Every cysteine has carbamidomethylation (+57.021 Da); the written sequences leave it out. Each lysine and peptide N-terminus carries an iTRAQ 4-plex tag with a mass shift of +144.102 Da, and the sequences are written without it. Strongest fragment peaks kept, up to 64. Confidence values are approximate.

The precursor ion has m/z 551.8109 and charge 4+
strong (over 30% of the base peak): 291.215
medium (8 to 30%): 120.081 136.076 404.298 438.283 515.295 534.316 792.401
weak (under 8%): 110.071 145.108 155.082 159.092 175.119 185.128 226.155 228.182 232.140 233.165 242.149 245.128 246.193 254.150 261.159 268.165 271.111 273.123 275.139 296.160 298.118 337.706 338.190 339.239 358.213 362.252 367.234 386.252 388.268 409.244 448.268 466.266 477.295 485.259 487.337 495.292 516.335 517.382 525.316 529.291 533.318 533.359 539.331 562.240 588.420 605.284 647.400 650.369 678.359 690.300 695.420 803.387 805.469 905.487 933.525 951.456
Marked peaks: 291.215 is y1 | 477.295 is y2 | 534.316 is y3 | 647.400 is y4 | 805.469 is y6 | 933.525 is y7 | 386.252 is b2 | 515.295 is b3 | 678.359 is b4 | 792.401 is b5 | 905.487 is b6 | 155.082 is int(PG) | 185.128 is int(AI) | 242.149 is int(IQ) | 254.150 is int(PGV) | 268.165 is int(IPG) | 367.234 is int(IPGV) | 495.292 is int(PGVIQ) | 136.076 is Imm-Y | 159.092 is Imm-W | 145.108 is tag ion
Proposed peptides:
  LQEYNIPGVIQSAIGWK (99%)
Mods: only the fixed ones
Chemical formula: C97[13C]6H162N24[15N]2O27
Precursor mass error: -4.5 ppm
Backbone bonds with an ion: 11 of 16
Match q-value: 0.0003
Protein match: Phosphatidate cytidylyltransferase 2 (Cds2, Q99L43)
Residues: 311-327
Species: Mus musculus
Measured neutral mass: 2203.214 Da

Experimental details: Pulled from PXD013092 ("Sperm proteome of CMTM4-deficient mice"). The sample was sourced from Mus musculus. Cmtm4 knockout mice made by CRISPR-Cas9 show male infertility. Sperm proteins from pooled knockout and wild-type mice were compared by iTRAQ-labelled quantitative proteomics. Sample details: material: sperm; itraq mix: Cmtm4 knockout and wild type. Digestion: trypsin. Tandem mass spectra were obtained on Q Exactive.